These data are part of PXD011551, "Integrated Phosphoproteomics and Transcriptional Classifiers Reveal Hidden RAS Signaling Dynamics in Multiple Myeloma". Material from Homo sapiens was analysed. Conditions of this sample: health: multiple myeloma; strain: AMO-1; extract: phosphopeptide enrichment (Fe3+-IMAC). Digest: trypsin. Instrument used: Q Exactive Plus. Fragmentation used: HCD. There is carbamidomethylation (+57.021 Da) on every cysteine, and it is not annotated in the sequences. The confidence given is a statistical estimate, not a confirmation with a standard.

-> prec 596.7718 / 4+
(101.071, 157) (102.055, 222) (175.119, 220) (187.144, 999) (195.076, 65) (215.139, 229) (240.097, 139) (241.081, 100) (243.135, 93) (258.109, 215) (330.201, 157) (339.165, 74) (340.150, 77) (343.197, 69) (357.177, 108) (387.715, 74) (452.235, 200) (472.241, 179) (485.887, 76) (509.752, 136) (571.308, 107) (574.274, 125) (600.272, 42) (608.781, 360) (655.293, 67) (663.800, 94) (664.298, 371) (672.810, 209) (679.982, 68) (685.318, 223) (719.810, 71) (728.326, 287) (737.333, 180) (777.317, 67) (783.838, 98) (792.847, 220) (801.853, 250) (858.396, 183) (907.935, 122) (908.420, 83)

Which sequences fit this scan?
  TIQEVLEEQS[Phospho]EDEDREAKR, near certain

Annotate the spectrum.
175.12 [y1], 330.20 [y5²⁺], 387.72 [y6²⁺], 452.24 [y7²⁺], 509.75 [y8²⁺], 574.27 [y9²⁺], 215.14 [b2], 343.20 [b3], 472.24 [b4], 571.31 [b5], 608.78 [y10-H3PO4²⁺], 672.81 [y11-H3PO4²⁺], 777.32 [y12-H2O²⁺], 801.85 [y13-H3PO4²⁺], 858.40 [y14-H3PO4²⁺], 907.94 [y15-H3PO4²⁺], 187.14 [a2], 240.10 [QE-H2O internal], 243.14 [LE internal], 258.11 [QE internal], 339.17 [QEV-H2O internal], 357.18 [QEV internal], 101.07 [Imm-Q], 102.06 [Imm-E]

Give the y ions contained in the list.
y1, y5, y6, y7, y8 and y9.

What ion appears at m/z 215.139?
The peak at m/z 215.139 is the ion b2, which here means the first 2 residues (TI), charge 1+.